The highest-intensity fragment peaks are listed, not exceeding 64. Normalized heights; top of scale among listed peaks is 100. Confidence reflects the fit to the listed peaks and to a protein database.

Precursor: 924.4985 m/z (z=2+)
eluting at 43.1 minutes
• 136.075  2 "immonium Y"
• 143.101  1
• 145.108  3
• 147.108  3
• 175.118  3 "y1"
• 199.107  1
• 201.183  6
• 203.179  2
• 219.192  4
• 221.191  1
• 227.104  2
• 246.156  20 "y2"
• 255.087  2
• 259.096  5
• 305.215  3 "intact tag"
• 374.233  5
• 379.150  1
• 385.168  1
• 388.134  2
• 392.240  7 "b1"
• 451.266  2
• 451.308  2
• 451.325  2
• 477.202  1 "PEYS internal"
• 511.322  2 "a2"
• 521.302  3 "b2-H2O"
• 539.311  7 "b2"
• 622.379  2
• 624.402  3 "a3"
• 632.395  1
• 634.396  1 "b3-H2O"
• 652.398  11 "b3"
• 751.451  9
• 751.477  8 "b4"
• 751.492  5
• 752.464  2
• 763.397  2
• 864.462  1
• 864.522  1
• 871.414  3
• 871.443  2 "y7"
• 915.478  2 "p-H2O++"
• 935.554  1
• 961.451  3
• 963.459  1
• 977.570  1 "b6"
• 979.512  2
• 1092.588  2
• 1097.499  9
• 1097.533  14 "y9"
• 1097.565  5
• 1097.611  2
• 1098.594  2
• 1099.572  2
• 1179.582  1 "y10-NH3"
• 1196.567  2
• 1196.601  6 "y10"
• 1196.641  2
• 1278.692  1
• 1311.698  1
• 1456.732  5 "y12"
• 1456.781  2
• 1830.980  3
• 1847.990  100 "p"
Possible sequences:
1. [iTRAQ8plex]-SFIVPEYSFLDAR [0.99]
PTMs: an iTRAQ 8-plex tag on the N-terminus
Intensity explained: 64%
Bonds covered: 7 of 12
Precursor neutral mass: 1846.982 Da
Residues whose order the peaks leave open: P5-E6, Y7-D11

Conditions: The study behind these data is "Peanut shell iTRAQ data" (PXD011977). Sample source (organism): Arachis hypogaea. Digestion of the proteins employed trypsin. The instrument was TripleTOF 5600.